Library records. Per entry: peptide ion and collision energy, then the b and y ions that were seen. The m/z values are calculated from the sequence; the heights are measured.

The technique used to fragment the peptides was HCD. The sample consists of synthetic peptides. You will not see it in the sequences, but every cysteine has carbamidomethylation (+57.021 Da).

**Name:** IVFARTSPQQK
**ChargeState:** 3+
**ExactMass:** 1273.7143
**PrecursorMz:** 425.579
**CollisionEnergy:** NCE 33
# m/e	Abund %	ion
147.113	39	y1
213.160	25	b2
275.171	22	y2
403.230	3	y3
422.735	3	y7 2+
458.254	14	y8 2+
500.283	19	y4
531.788	100	y9 2+
581.322	49	y10 2+
587.315	4	y5
688.362	6	y6
844.464	2	y7
915.501	9	y8
1062.569	3	y9
$$$$

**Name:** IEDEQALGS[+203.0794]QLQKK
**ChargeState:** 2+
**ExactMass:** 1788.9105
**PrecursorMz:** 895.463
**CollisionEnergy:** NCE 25
# m/e	Abund %	ion
147.113	25	y1
243.134	34	b2
275.208	45	y2
358.161	26	b3
403.266	23	y3
487.203	32	b4
516.350	23	y4
615.262	24	b5
644.409	18	y5
652.364	24	y10 2+
686.299	79	b6
716.886	43	y11 2+
774.399	54	y12 2+
799.383	73	b7
838.921	14	y13 2+
856.405	15	b8
934.520	16	y6
991.542	100	y7
1104.626	52	y8
1175.663	30	y9
1303.722	8	y10
1547.791	7	y12
$$$$

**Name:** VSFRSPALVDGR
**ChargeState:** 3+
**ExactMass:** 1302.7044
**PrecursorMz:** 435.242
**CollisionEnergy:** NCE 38
# m/e	Abund %	ion
175.119	19	y1
187.108	5	b2
232.140	100	y2
347.167	25	y3
446.236	24	y4
485.775	2	y9 2+
490.277	8	b4
559.320	29	y5
577.309	6	b5
602.825	29	y11 2+
630.357	6	y6
674.362	1	b6
727.410	14	y7
745.399	21	b7
814.442	10	y8
858.483	8	b8
$$$$

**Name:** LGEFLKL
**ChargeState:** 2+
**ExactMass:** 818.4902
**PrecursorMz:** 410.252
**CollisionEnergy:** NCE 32
# m/e	Abund %	ion
132.102	12	y1
171.113	37	b2
260.197	100	y2
300.155	19	b3
373.281	21	y3
447.224	23	b4
520.349	18	y4
649.392	9	y5
688.403	10	b6
706.413	61	y6
$$$$

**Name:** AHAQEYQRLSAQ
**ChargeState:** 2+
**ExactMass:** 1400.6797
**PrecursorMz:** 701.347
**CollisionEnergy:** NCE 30
# m/e	Abund %	ion
147.076	10	y1
209.103	100	b2
218.114	5	y2
280.140	35	b3
305.146	2	y3
408.199	8	b4
418.230	1	y4
492.736	5	b8 2+
537.242	7	b5
549.278	6	b9 2+
574.331	7	y5
592.794	14	b10 2+
628.313	7	b11 2+
665.829	25	y11 2+
700.305	3	b6
702.389	6	y6
828.363	2	b7
865.453	13	y7
984.465	2	b8
994.495	14	y8
1097.549	2	b9
1122.554	23	y9
1184.581	2	b10
1193.591	58	y10
1255.618	3	b11
$$$$

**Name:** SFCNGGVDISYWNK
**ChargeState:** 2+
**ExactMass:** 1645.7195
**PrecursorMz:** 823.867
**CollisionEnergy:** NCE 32
# m/e	Abund %	ion
147.113	26	y1
235.108	29	b2
261.156	65	y2
395.138	26	b3
447.235	73	y3
610.298	52	y4
697.330	100	y5
810.414	47	y6
925.441	87	y7
1024.510	23	y8
1081.531	33	y9
1138.553	68	y10
1252.596	42	y11
1412.626	7	y12
$$$$

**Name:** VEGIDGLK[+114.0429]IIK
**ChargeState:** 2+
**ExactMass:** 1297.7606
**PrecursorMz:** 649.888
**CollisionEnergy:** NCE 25
# m/e	Abund %	ion
147.113	19	y1
229.118	69	b2
260.197	11	y2
286.140	43	b3
373.281	11	y3
399.224	16	b4
450.779	4	y7 2+
507.321	4	y8 2+
514.251	14	b5
535.832	55	y9 2+
571.272	2	b6
600.353	38	y10 2+
615.419	16	y4
684.356	5	b7
728.503	5	y5
785.524	38	y6
900.551	100	y7
926.494	6	b8
1013.635	10	y8
1039.578	8	b9
1070.657	99	y9
1152.662	13	b10
1199.699	8	y10
$$$$

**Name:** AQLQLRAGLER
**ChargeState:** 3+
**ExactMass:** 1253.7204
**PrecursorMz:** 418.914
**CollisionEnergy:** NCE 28
# m/e	Abund %	ion
175.119	6	y1
200.103	11	b2
351.206	3	y6 2+
407.748	8	y7 2+
471.778	21	y8 2+
474.267	2	y4
528.320	100	y9 2+
545.304	3	y5
592.349	13	y10 2+
$$$$

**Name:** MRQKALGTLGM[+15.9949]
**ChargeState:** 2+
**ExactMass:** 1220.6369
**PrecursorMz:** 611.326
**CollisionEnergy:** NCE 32
# m/e	Abund %	ion
166.053	100	y1
223.075	59	y2
288.149	7	b2
336.159	16	y3
364.715	4	b6 2+
443.750	8	b8 2+
494.228	7	y5
500.292	12	b9 2+
528.803	10	b10 2+
544.302	12	b4
607.312	6	y6
615.340	14	b5
728.424	22	b6
785.445	14	b7
886.493	17	b8
999.577	19	b9
1056.598	15	b10
$$$$

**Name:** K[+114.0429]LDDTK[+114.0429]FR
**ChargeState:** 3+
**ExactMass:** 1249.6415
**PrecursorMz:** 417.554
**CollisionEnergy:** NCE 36
# m/e	Abund %	ion
175.119	32	y1
322.187	100	y2
333.190	2	y4 2+
356.229	4	b2
471.256	2	b3
564.325	24	y3
586.283	3	b4
665.373	19	y4
780.400	15	y5
895.427	18	y6
1008.511	9	y7
$$$$

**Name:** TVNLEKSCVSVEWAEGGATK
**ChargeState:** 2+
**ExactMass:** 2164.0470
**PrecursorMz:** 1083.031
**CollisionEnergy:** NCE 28
# m/e	Abund %	ion
315.166	75	b3
428.250	50	b4
433.241	50	y5
557.293	50	b5
562.283	50	y6
633.320	50	y7
772.420	25	b7
804.888	50	y15 2+
819.400	75	y8
925.951	25	y17 2+
948.442	50	y9
982.973	100	y18 2+
1031.519	25	b9
1047.510	25	y10
1134.543	100	y11
1233.611	25	y12
1346.662	25	b12
1393.642	50	y13
1480.674	75	y14
1608.769	25	y15
$$$$

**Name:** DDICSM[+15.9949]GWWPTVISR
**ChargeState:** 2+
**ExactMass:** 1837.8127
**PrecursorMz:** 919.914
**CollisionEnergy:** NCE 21
# m/e	Abund %	ion
175.119	3	y1
262.151	22	y2
344.145	5	b3
375.235	34	y3
474.303	5	y4
504.176	8	b4
575.351	3	y5
591.208	2	b5
668.329	2	y11 2+
672.404	100	y6
738.243	7	b6
748.345	21	y12 2+
795.265	5	b7
804.887	8	y13 2+
858.483	52	y7
981.344	31	b8
1044.562	6	y8
1101.584	18	y9
1167.423	39	b9
1248.619	6	y10
1335.651	11	y11
1464.592	6	b12
1495.682	2	y12
1577.676	3	b13
$$$$

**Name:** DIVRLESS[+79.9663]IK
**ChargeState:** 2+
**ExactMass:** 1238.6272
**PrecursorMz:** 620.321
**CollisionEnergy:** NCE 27
# m/e	Abund %	ion
147.113	97	y1
229.118	16	b2
260.197	51	y2
427.195	5	y3
484.288	20	b4
506.265	7	y8 2+
514.227	11	y4
597.372	9	b5
726.414	100	b6
813.446	17	b7
1011.523	6	y8
$$$$